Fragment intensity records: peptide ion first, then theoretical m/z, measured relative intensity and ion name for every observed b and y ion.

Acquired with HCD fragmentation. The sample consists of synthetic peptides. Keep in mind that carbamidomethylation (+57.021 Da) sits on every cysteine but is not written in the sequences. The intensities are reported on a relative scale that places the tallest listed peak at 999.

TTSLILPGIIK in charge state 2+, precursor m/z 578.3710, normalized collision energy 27
147.113	45	y1
203.103	613	b2
260.197	77	y2
290.135	141	b3
320.723	3	y6 2+
373.281	10	y3
377.265	30	y7 2+
403.219	173	b4
430.302	29	y4
433.807	17	y8 2+
477.323	24	y9 2+
516.303	105	b5
527.355	810	y5
527.847	17	y10 2+
629.387	26	b6
640.439	865	y6
753.523	917	y7
783.461	7	b8
866.607	277	y8
896.545	12	b9
953.639	999	y9
1009.629	4	b10
1054.687	18	y10

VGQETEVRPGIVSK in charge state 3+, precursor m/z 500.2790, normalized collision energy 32
147.113	113	y1
157.097	158	b2
234.145	293	y2
285.156	60	b3
300.689	7	y6 2+
333.213	91	y3
378.740	38	y7 2+
414.198	15	b4
428.274	155	y8 2+
446.297	6	y4
450.233	6	b8 2+
492.795	76	y9 2+
503.319	5	y5
515.246	2	b5
543.319	278	y10 2+
583.812	14	b11 2+
600.372	107	y6
607.841	351	y11 2+
644.289	7	b6
671.870	144	y12 2+
676.862	2	b13 2+
700.381	999	y13 2+
743.357	7	b7
756.473	49	y7
855.541	53	y8
899.458	2	b8
984.584	39	y9
1085.631	64	y10
1166.616	54	b11
1214.674	54	y11

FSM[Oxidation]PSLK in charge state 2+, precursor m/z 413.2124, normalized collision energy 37
147.113	261	y1
222.644	7	y4 2+
235.108	73	b2
260.197	266	y2
296.162	4	y5 2+
347.229	215	y3
382.143	26	b3
444.282	999	y4
591.317	68	y5
678.349	123	y6

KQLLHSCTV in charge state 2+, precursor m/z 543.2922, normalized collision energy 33
110.071	350	H immonium
118.086	148	y1
219.134	696	y2
257.161	197	b2
310.698	358	b5 2+
354.214	279	b6 2+
370.245	308	b3
379.165	190	y3
434.229	387	b7 2+
466.197	72	y4
483.329	321	b4
484.753	258	b8 2+
603.255	999	y5
620.388	742	b5
707.420	287	b6
716.340	385	y6
829.424	618	y7
867.451	227	b7
957.482	334	y8
968.498	108	b8

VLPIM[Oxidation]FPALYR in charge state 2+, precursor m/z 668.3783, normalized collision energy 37
175.119	154	y1
213.160	106	b2
310.182	34	y5 2+
310.213	18	b3
338.182	59	y2
383.716	10	y6 2+
451.266	32	y3
457.234	24	y7 2+
513.776	18	y8 2+
522.303	67	y4
562.302	127	y9 2+
618.844	10	y10 2+
619.356	999	y5
766.425	696	y6
885.490	12	b8
913.460	505	y7
1026.544	100	y8
1123.597	110	y9